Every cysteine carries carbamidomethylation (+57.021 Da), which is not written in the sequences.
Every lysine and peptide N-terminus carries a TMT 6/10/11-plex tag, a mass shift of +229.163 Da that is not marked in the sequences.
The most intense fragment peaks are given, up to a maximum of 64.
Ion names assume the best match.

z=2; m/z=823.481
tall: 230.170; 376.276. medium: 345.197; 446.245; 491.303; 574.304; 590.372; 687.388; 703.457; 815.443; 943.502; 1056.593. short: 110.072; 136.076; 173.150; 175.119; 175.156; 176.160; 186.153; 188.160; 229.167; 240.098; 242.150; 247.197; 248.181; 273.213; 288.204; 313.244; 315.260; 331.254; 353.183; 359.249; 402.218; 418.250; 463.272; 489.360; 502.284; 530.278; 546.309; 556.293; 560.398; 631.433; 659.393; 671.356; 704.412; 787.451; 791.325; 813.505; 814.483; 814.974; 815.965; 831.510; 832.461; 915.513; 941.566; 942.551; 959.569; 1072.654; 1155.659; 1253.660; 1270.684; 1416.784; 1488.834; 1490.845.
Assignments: 376.276: y1 +K, 491.303: y2 +D, 590.372: y3 +V, 703.457: y4 +I, 831.510: y5 +Q, 959.569: y6 +Q, 1072.654: y7 +L, 345.197: b1 +D, 446.245: b2 +T, 574.304: b3 +Q, 687.388: b4 +L, 815.443: b5 +Q, 943.502: b6 +Q, 1056.593: b7 +I, 1155.659: b8 +V, 1270.684: b9 +D, 359.249: y1-NH3, 813.505: y5-H2O, 941.566: y6-H2O, 942.551: y6-NH3, 556.293: b3-H2O, 1253.660: b9-NH3, 418.250: a2, 546.309: a3, 659.393: a4, 787.451: a5, 915.513: a6, 814.483: precursor-H2O^2, 814.974: precursor-NH3^2, 242.150: int. QL, 230.170: tag ion
Best hit: DTQLQQIVDK
Assignment confidence: 99%
Modifications: only the fixed ones
Molecular formula: C66[13C]8H126N16[15N]2O23
Explained intensity: 79%
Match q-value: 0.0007
Organism: Mus musculus
Measured neutral mass: 1644.947 Da
Residues whose order the peaks leave open: none

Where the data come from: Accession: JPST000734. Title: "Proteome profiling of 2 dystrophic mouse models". The sample was sourced from Mus musculus. Sample conditions: strain: C57BL/6 background; material: tibialis anterior muscle; health: mixed: healthy and Duchenne muscular dystrophy models; time: 16 weeks of age; multiplexed genotypes: wild type, mdx, mdx52 (3 mice each); fraction: IEF fraction 28. Proteolysis was carried out with trypsin. The mass spectrometer used was Q Exactive, with HCD as the fragmentation method.